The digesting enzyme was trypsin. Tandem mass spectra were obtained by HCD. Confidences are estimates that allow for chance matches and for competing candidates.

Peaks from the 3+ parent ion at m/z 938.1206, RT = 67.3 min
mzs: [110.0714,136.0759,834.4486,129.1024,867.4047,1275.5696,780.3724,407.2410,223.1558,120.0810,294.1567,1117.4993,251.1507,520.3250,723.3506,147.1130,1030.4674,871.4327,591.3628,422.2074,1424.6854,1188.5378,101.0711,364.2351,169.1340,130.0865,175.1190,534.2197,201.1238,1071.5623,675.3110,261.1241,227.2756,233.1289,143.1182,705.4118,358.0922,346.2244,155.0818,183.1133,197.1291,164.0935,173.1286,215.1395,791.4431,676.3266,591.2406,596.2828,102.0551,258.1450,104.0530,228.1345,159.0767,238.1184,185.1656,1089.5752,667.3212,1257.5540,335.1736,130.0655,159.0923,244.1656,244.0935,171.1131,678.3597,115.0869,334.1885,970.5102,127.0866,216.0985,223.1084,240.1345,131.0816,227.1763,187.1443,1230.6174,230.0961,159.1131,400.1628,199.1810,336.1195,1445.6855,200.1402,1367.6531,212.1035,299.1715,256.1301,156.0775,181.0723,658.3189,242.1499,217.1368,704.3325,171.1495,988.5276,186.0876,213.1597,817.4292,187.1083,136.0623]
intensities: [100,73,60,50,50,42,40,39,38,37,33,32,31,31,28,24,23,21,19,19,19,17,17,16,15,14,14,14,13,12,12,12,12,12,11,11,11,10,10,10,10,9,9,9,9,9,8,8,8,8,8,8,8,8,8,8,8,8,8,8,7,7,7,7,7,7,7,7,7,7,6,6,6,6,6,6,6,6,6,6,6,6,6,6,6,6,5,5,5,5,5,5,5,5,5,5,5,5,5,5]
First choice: [Carbamyl]-LHLIANEPGTYDGISASYSGPGFSGMK
Certainty: likely
Fragment annotation: 147.1130 -> y1 +K, 335.1736 -> y3 +GM, 422.2074 -> y4 +S, 723.3506 -> y7 +PGF, 780.3724 -> y8 +G, 867.4047 -> y9 +S, 1030.4674 -> y10 +Y, 1117.4993 -> y11 +S, 1188.5378 -> y12 +A, 1275.5696 -> y13 +S, 1445.6855 -> y15 +GI, 294.1567 -> b2 +[Carbamyl]-LH, 407.2410 -> b3 +L, 520.3250 -> b4 +I, 591.3628 -> b5 +A, 705.4118 -> b6 +N, 834.4486 -> b7 +E, 988.5276 -> b9 +PG, 1089.5752 -> b10 +T, 1367.6531 -> b12 +YD, 1424.6854 -> b13 +G, 130.0865 -> y1-NH3, 261.1241 -> y2-NH3, 1257.5540 -> y13-H2O, 817.4292 -> b7-NH3, 970.5102 -> b9-H2O, 1071.5623 -> b10-H2O, 704.3325 -> b13-NH3^2+, 129.1024 -> a1, 127.0866 -> int PG-CO, 131.0816 -> int GT-CO, 143.1182 -> int GI-CO, 155.0818 -> int PG, 159.0767 -> int GT, 171.1131 -> int GI, 173.1286 -> int IS-CO, 183.1133 -> int IS-H2O, 186.0876 -> int AN, 199.1810 -> int LI-CO, 201.1238 -> int IS, 212.1035 -> int GPG, 216.0985 -> int NE-CO, 223.1558 -> int HL-CO, 227.1763 -> int LI, 238.1184 -> int PGT-H2O, 240.1345 -> int GIS-H2O, 244.0935 -> int NE, 251.1507 -> int HL, 256.1301 -> int PGT, 258.1450 -> int GIS, 299.1715 -> int IAN, 336.1195 -> int YDG, 364.2351 -> int HLI, 534.2197 -> int PGTYD, 591.2406 -> int PGTYDG, 102.0551 -> immonium E, 104.0530 -> immonium M, 110.0714 -> immonium H, 120.0810 -> immonium F, 136.0759 -> immonium Y